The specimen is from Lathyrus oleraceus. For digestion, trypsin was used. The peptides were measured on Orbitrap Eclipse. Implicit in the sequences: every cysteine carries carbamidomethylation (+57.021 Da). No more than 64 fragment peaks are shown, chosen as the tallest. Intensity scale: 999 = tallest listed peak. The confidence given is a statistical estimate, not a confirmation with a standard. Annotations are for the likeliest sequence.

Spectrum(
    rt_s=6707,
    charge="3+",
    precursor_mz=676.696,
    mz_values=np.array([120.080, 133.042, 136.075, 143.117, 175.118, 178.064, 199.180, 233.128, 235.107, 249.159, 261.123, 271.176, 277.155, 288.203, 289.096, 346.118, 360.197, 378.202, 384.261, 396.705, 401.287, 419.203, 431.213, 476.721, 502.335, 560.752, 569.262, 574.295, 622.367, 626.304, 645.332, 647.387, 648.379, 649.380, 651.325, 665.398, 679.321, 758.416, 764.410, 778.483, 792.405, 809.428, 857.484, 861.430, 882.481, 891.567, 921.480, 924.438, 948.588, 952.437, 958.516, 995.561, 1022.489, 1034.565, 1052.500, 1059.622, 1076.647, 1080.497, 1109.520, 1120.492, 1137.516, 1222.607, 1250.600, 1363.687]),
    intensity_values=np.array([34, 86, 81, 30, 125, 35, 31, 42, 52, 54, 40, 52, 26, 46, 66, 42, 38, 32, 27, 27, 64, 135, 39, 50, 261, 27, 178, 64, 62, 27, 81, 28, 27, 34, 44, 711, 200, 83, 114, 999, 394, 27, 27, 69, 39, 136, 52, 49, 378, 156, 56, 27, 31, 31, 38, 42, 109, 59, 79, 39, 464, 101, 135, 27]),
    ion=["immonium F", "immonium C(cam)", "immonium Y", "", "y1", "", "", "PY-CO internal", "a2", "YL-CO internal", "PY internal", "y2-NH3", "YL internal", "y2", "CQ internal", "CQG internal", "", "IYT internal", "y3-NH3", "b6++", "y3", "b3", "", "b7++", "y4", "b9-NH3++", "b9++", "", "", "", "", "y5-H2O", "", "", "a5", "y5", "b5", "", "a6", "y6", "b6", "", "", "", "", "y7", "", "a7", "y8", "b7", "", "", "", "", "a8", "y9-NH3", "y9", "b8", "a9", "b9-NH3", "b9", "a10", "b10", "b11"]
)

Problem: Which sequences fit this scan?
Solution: DFRPYLCQGIIYTLLR (confidence 99%)

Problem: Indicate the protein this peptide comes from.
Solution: Chloroplast lumen common family protein (KIW84_031785, A0A9D5B0S9, Pisum sativum), residues 293 to 308.

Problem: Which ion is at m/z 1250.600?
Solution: The signal at m/z 1250.600 is annotated b10: the first 10 residues (DFRPYLCQGI), charge 1+.

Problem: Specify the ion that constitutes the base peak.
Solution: The peak at m/z 778.483 is assigned to y6, which represents the last 6 residues (IYTLLR), charge 1+.